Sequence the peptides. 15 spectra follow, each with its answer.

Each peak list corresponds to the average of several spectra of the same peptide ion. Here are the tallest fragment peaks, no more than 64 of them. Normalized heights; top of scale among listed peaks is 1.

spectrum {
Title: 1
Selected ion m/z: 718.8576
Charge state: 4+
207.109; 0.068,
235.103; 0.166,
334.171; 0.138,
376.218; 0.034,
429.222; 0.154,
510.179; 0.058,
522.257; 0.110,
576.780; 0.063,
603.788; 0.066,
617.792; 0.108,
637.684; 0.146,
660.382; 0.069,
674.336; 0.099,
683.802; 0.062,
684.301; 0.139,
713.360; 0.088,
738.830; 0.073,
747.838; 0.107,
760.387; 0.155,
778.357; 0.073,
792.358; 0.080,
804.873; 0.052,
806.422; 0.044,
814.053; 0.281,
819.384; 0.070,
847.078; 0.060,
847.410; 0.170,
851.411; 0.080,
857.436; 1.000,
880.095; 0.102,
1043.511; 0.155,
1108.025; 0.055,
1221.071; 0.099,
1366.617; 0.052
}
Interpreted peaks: y7 760.39, y8 +P 857.44, y8(2+) 429.22, y9 +W 1043.51, y9(2+) 522.26, y10(2+) +Y 603.79, y11 +C(cam) 1366.62, y11(2+) 683.80, y12(2+) +Q 747.84, y18(2+) 1108.03, y20(3+) +PQ 814.05, y21(3+) +V 847.08, y22(3+) +V 880.10, b2 +AY 235.10, b3 +V 334.17, b10(2+) 576.78, y12-H2O(2+) 738.83, a2 207.11, int C(cam)YW 510.18, y21(3+) iso1 847.41
Peptide call: AYVVPQHVEELLQC(cam)YWPGTSDKPR (0.90)
Calculated mass: 2871.4014 Da

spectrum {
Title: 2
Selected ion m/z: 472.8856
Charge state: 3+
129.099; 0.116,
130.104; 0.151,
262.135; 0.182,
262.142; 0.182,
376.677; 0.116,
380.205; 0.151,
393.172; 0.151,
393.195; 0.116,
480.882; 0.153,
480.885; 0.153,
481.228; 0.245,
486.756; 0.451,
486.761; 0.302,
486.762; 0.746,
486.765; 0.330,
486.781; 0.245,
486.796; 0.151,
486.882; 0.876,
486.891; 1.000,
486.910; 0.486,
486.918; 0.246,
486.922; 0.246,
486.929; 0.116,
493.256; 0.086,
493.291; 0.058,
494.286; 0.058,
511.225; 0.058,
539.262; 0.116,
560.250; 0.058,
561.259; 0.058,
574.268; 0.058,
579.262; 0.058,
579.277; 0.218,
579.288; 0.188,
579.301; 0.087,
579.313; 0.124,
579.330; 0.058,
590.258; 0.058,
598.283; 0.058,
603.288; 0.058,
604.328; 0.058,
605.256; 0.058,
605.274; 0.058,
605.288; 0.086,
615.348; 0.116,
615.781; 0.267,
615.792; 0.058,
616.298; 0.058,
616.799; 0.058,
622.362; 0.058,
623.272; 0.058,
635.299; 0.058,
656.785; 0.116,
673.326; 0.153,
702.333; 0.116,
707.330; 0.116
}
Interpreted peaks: y2 +DK 262.14, y3 +M 393.17, y5 +SV 579.28, y6 +Q 707.33, y10(2+) 615.79, y11(2+) +D 673.33, y1-H2O 129.10, y5-H2O 561.26, y10(2+) iso1 616.30, y10(2+) iso2 616.80
Peptide call: ADHKEEQSVMDK (0.90)
Calculated mass: 1415.6351 Da

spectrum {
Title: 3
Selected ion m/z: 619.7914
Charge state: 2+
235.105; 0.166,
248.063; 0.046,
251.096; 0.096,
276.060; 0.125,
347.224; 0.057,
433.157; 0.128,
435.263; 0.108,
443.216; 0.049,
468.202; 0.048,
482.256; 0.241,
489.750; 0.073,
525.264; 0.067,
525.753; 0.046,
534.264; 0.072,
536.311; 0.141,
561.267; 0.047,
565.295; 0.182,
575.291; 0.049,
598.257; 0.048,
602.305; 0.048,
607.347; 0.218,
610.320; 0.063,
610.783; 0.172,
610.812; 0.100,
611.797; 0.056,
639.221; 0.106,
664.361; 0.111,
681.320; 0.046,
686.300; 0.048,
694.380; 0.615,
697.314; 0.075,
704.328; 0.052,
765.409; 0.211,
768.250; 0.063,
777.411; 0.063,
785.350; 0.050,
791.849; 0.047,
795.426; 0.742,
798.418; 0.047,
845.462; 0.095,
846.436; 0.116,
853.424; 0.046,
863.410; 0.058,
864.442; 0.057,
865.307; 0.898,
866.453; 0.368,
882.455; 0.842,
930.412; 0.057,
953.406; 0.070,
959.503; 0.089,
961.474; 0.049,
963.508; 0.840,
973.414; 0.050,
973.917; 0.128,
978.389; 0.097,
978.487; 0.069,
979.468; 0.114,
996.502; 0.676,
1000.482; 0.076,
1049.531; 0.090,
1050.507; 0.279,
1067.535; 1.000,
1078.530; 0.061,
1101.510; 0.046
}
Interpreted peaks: y3 +SIK 347.22, y5 +SM 565.30, y6 +V 664.36, y7 +T 765.41, y8 +T 866.45, y9 +P 963.51, y9(2+) 482.26, y10 +D 1078.53, b2 +C(cam)D 276.06, a2 248.06, prec-H2O(2+) 610.78
Peptide call: C(cam)DPTTVSMSIK (0.99)
Calculated mass: 1237.5683 Da

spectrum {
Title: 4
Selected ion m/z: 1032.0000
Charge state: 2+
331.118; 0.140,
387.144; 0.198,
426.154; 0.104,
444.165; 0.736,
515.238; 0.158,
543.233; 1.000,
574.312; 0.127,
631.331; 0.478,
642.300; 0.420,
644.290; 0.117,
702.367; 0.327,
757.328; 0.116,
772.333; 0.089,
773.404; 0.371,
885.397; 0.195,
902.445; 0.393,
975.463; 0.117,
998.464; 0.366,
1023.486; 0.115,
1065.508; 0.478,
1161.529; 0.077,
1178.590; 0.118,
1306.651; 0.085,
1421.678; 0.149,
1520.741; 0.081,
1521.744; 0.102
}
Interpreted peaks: y6 574.31, y7 +G 631.33, y8 +A 702.37, y9 +A 773.40, y10 +E 902.45, y11 +Y 1065.51, y12 +L 1178.59, y13 +Q 1306.65, y14 +D 1421.68, y15 +V 1520.74, y20(2+) 975.46, b4 387.14, b5 +G 444.17, b6 +V 543.23, b7 +V 642.30, b8 +D 757.33, b10 +QL 998.46, b11 +Y 1161.53, b5-H2O 426.15, a6 515.24, int SGEG 331.12, y15 iso1 1521.74
Peptide call: (ac)-ASGEGVVDQLYEAAGGEAVAK (0.99)
Calculated mass: 2061.9855 Da

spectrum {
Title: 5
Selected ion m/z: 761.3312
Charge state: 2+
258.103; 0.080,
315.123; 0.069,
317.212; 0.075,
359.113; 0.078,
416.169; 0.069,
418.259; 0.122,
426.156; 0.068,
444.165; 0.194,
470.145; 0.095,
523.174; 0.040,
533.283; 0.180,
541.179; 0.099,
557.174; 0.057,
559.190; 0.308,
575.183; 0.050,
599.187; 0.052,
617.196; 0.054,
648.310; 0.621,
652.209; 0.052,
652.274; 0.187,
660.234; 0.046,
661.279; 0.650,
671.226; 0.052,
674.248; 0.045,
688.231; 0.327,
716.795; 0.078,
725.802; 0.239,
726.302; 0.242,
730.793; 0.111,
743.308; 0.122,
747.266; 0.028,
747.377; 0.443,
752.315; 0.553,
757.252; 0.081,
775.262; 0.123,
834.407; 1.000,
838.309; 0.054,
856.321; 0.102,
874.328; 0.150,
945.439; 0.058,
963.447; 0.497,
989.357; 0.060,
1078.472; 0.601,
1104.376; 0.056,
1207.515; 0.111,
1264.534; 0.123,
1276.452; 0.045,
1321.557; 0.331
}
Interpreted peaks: y3 +AVK 317.21, y4 +T 418.26, y5 +D 533.28, y6 +D 648.31, y7 +V 747.38, y8 +S 834.41, y9 +E 963.45, y10 +D 1078.47, y11 +E 1207.52, y12 +G 1264.53, y13 +G 1321.56, y13(2+) 661.28, y14(2+) +E 725.80, b3 +AEG 258.10, b4 +G 315.12, b5 +E 444.17, b6 +D 559.19, b7 +E 688.23, b8 +S 775.26, b9 +V 874.33, b10 +D 989.36, b11 +D 1104.38, b13 +TA 1276.45, y9-H2O 945.44, y13-H2O(2+) 652.27, y14-H2O(2+) 716.80, b5-H2O 426.16, b6-H2O 541.18, b8-H2O 757.25, b9-H2O 856.32, a5 416.17, a7 660.23, a8 747.27, prec-H2O(2+) 752.32, int GGED 359.11, y14(2+) iso1 726.30
Peptide call: AEGGEDESVDDTAVK (0.99)
Calculated mass: 1520.6478 Da
Protein: Translationally-controlled tumor protein homolog (TCTP, Q8H6A5)
Residues: 51-65

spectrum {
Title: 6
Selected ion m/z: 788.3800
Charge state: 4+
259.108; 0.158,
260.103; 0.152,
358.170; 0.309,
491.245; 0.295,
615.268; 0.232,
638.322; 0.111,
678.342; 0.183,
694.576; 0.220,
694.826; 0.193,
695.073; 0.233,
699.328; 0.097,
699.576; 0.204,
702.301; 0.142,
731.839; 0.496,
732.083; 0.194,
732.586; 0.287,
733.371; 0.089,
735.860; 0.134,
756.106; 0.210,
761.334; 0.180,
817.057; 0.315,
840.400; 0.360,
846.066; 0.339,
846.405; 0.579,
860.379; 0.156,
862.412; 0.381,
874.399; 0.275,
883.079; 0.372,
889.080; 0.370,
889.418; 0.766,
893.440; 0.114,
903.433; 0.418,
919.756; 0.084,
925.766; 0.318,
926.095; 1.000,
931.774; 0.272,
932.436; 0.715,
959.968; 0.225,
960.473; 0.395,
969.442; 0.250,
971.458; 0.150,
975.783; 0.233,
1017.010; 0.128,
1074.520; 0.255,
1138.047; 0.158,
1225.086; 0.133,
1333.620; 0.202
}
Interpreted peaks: y5 638.32, y7 +HS 862.41, y15(2+) 903.43, y16(2+) +L 959.97, y19(2+) +QDL 1138.05, y21(2+) +SS 1225.09, y21(3+) 817.06, y22(3+) +S 846.07, y23(3+) +E 889.08, y24(3+) +Q 931.77, y25(4+) +M 731.84, b3 +(ac)-ALM 358.17, b5 +QE 615.27, b6 +S 702.30, y25(4+) iso1 732.08, y22(3+) iso1 846.41, y23(3+) iso1 889.42, y16(2+) iso1 960.47
Peptide call: (ac)-ALMQESSSQDLLQAHDELLHHSLC(cam)FAK (0.90)
Calculated mass: 3149.4910 Da

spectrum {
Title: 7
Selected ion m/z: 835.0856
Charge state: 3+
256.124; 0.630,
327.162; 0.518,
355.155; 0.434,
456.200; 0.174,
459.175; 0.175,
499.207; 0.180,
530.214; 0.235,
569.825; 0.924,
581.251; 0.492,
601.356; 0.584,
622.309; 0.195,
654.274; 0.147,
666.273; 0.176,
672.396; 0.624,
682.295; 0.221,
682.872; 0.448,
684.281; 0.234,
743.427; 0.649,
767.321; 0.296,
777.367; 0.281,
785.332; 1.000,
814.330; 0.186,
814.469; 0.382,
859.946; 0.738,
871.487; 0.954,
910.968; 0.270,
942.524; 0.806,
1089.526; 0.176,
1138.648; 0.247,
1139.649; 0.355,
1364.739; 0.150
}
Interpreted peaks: y7 601.36, y8 +A 672.40, y9 +A 743.43, y10 +A 814.47, y11 +G 871.49, y12 +A 942.52, y14 +PV 1138.65, y14(2+) 569.83, y16 +PE 1364.74, y16(2+) 682.87, y19(2+) +PQE 859.95, b3 +(ac)-AAA 256.12, b4 +A 327.16, b6 +GD 499.21, b8 +GQ 684.28, b9 +T 785.33, b8-H2O 666.27, b9-H2O 767.32, int PQE 355.16, int TPQE 456.20, int PQEPE 581.25
Peptide call: (ac)-AAAAGDGQTPQEPEPVAGAAAGGGVIAK (0.90)
Calculated mass: 2502.2350 Da

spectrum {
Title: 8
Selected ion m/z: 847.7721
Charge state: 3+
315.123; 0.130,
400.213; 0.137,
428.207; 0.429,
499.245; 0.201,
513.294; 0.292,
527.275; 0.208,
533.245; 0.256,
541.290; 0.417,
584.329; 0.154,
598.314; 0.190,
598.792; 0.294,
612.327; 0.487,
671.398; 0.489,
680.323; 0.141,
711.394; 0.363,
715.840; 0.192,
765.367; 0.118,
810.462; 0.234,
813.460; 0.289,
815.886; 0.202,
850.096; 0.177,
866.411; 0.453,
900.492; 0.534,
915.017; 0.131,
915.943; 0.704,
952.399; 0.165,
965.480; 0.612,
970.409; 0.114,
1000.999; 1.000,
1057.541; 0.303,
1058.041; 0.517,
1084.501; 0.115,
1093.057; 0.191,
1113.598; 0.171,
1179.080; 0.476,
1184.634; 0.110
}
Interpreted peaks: y6 671.40, y13(2+) 765.37, y14(2+) +T 815.89, y15(2+) +T 866.41, y16(2+) +V 915.94, y17(2+) +V 965.48, y18(2+) +A 1001.00, y19(2+) +L 1057.54, y20(2+) +A 1093.06, y22(2+) +GD 1179.08, b5 428.21, b6 +L 541.29, b7 +A 612.33, b8 +V 711.39, b9 +V 810.46, a5 400.21, a6 513.29, a7 584.33, y19(2+) iso1 1058.04
Peptide call: AIGDALAVVTTDNFMDHVPTVQVK (0.90)
Calculated mass: 2540.2945 Da

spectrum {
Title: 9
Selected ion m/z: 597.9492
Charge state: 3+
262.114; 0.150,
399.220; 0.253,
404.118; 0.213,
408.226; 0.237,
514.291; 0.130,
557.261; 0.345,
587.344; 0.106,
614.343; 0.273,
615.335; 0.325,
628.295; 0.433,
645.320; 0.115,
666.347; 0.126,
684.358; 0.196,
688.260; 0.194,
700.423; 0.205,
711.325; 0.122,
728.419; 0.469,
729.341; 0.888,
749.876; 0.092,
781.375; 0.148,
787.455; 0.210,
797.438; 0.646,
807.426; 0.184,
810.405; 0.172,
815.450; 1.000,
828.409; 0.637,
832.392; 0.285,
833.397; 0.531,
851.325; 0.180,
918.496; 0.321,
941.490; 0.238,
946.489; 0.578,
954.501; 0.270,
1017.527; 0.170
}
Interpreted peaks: y5 557.26, y6 +A 628.30, y7 +T 729.34, y8 +V 828.41, y9 +I 941.49, y13(2+) 645.32, b3 +DC(cam)Q 404.12, b7 688.26, b8 +Y 851.33, y7-H2O 711.33, y8-H2O 810.41, y15-H2O(2+) 749.88
Peptide call: DC(cam)QVGAGYIVTAGSEHK (0.99)
Calculated mass: 1790.8257 Da

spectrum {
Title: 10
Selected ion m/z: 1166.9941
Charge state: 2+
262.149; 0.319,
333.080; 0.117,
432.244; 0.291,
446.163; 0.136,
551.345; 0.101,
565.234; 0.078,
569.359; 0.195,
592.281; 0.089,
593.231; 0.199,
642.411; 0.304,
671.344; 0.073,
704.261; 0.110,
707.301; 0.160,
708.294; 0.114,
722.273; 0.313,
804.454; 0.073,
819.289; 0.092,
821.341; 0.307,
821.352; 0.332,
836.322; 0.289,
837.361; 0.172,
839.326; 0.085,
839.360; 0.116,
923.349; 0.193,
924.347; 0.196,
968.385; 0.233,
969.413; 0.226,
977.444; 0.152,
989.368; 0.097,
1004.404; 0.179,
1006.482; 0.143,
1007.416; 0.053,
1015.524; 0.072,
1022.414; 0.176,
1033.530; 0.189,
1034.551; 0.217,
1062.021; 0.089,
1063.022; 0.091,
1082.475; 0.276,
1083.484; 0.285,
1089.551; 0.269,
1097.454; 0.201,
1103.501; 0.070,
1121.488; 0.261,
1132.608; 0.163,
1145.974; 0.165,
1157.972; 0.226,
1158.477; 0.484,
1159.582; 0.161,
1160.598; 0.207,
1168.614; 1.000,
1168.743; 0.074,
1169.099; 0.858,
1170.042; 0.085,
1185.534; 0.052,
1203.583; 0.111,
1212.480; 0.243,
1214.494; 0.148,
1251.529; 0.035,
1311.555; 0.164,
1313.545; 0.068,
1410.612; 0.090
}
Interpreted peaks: y2 +SR 262.15, y4 +AV 432.24, y5 +C(cam) 592.28, y6 +D 707.30, y7 +N 821.35, y8 +F 968.39, y9 +E 1097.45, y10 +D 1212.48, y11 +V 1311.56, y12 +V 1410.61, b3 +C(cam)GD 333.08, b4 +L 446.16, b5 +F 593.23, b6 +E 722.27, b7 +N 836.32, b8 +S 923.35, b9 +V 1022.41, b10 +V 1121.49, b6-H2O 704.26, b7-NH3 819.29, b9-H2O 1004.40, b10-H2O 1103.50, a5 565.23, prec-H2O(2+) 1157.97, prec-NH3(2+) 1158.48, y6 iso1 708.29, b8 iso1 924.35
Peptide call: C(cam)GDLFENSVVDEFNDC(cam)AVSR (0.99)
Calculated mass: 2331.9736 Da

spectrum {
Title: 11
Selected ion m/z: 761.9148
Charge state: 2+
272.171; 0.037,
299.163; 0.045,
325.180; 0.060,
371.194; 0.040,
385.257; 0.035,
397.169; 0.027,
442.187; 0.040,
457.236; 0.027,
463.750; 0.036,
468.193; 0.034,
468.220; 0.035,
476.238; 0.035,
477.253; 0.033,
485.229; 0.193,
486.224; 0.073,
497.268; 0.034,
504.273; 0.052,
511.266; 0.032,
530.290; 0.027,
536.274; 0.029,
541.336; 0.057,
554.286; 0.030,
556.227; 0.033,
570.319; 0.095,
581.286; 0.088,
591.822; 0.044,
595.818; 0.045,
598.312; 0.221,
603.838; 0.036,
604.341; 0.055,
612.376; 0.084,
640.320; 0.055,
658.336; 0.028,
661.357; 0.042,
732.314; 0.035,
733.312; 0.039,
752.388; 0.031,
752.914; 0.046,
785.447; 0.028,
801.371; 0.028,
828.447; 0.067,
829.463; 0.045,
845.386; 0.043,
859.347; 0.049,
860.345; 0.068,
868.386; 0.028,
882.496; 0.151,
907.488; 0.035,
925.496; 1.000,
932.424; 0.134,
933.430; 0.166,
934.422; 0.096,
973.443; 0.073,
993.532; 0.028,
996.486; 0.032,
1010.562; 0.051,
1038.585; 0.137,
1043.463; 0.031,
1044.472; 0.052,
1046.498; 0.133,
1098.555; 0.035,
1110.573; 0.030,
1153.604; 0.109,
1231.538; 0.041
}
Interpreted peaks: y2 +PR 272.17, y3 +I 385.26, y5 +GV 541.34, y6 +A 612.38, y8 +TD 828.45, y9 +P 925.50, y10 +L 1038.59, y11 +D 1153.60, b3 +ALN 299.16, b5 +AD 485.23, b6 +L 598.31, y9-H2O 907.49, b6-NH3 581.29, a5 457.24, a6 570.32, prec-H2O(2+) 752.91, int PTDAG 442.19, b5 iso1 486.22, y8 iso1 829.46
Peptide call: ALNADLPTDAGVIPR (0.99)
Calculated mass: 1521.8151 Da

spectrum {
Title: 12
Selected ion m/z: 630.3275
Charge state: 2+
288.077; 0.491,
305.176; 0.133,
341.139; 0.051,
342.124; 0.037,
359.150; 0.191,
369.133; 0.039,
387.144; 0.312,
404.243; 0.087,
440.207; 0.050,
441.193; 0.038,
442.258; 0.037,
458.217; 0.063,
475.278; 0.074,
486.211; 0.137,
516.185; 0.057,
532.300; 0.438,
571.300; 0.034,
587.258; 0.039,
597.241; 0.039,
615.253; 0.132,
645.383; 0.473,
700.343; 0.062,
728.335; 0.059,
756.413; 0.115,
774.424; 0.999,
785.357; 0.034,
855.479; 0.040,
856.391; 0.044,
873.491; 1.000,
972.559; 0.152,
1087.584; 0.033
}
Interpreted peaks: y3 +TGK 305.18, y4 +V 404.24, y5 +A 475.28, y6 +G 532.30, y7 +L 645.38, y8 +E 774.42, y9 +V 873.49, y10 +V 972.56, y11 +D 1087.58, b3 +DGD 288.08, b4 +V 387.14, b5 +V 486.21, b6 +E 615.25, b7 +L 728.34, b8 +G 785.36, b9 +A 856.39, y8-H2O 756.41, y9-H2O 855.48, b4-H2O 369.13, b6-H2O 597.24, a4 359.15, a5 458.22, a6 587.26, a7 700.34
Peptide call: DGDVVELGAVTGK (0.99)
Calculated mass: 1258.6405 Da

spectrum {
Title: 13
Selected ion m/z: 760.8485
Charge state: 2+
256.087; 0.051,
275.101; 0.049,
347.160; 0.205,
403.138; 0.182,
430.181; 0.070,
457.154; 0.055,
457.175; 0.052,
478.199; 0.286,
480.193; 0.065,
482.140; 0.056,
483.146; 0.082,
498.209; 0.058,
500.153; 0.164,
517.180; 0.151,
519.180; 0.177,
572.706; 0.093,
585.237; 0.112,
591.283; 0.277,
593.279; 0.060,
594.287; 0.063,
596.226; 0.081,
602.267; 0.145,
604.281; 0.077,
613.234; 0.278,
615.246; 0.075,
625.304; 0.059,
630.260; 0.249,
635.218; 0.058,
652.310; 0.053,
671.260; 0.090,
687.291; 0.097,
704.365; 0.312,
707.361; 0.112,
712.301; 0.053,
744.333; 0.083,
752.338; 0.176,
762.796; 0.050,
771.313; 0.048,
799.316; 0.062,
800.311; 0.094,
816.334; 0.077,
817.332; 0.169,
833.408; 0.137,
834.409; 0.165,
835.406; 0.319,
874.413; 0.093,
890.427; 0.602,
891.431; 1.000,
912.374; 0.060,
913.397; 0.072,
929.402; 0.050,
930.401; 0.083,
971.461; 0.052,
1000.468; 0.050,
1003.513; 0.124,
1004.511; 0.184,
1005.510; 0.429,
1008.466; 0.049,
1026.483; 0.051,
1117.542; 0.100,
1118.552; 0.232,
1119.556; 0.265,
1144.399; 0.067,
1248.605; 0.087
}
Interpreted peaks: y3 +GDR 347.16, y4 +M 478.20, y5 +L 591.28, y6 +L 704.37, y7 +E 833.41, y8 +G 890.43, y9 +L 1003.51, y10 +N(deam) 1118.55, b4 403.14, b9 930.40, b3-H2O 256.09, b5-H2O 500.15, b6-H2O 613.23, b8-H2O 799.32, b9-H2O 912.37, prec-NH3(2+) 752.34, y10 iso1 1119.56
Peptide call: DSAEN(deam)LGELLMGDR (0.99)
Calculated mass: 1519.6824 Da

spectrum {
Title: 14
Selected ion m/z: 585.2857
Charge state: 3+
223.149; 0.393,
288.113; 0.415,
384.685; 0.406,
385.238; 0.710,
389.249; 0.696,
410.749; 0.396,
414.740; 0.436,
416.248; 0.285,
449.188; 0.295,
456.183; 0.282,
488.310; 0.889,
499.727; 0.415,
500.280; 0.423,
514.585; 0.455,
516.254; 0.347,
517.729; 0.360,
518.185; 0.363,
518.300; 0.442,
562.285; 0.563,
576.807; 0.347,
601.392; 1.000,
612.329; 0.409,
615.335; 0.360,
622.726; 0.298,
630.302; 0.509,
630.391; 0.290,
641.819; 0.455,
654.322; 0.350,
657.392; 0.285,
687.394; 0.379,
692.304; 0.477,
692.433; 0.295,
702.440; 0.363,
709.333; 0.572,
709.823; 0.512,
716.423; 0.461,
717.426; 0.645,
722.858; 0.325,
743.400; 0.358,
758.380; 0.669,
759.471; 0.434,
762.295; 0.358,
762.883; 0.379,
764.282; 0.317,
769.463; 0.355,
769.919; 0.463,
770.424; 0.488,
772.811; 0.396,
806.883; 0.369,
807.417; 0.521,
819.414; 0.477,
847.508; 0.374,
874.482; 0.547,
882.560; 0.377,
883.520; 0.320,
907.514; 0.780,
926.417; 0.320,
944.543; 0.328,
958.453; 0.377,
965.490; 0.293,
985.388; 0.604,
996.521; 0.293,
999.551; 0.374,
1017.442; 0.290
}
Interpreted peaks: y3 +TLR 389.25, y4 +V 488.31, y5 +L 601.39, y6 +T 702.44, y7 +G 759.47, y8-H2O(2+) 414.74
Peptide call: AAEAC(cam)EEFSGTLVTLR (0.90)
Calculated mass: 1752.8352 Da

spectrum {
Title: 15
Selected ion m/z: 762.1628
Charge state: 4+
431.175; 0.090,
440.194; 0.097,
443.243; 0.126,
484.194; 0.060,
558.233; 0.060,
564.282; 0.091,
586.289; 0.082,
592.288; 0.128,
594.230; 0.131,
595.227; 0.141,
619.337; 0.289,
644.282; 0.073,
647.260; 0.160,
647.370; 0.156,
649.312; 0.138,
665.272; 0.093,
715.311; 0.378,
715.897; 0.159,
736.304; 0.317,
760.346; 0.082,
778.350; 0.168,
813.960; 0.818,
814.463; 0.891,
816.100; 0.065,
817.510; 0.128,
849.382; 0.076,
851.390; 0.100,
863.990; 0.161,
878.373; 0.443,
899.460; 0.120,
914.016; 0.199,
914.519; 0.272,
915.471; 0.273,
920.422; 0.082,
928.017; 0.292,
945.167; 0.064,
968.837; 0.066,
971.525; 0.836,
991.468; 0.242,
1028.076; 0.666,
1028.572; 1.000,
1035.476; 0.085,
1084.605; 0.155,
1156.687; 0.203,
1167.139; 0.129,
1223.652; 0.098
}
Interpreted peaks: y7 817.51, y10 +PLE 1156.69, y11(2+) +H 647.37, y12(2+) +H 715.90, y14(2+) +PV 813.96, y16(2+) +TV 914.02, y17(2+) +D 971.53, y18(2+) +I 1028.08, y19(2+) +I 1084.61, y21(2+) +DY 1223.65, y21(3+) 816.10, b8 715.31, b9 +Y 878.37, b10 +I 991.47, int DSLD 431.18, int IIDT 443.24, y14(2+) iso1 814.46, y16(2+) iso1 914.52, y18(2+) iso1 1028.57
Peptide call: AAAADSLDYIIDTVPVHHPLEPYLALLK (0.90)
Calculated mass: 3044.6223 Da
Protein: Probable cinnamyl alcohol dehydrogenase (CAD, O24562)
Residues: 239-266

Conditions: The sample was prepared from Zea mays. MS/MS fragmentation: CID.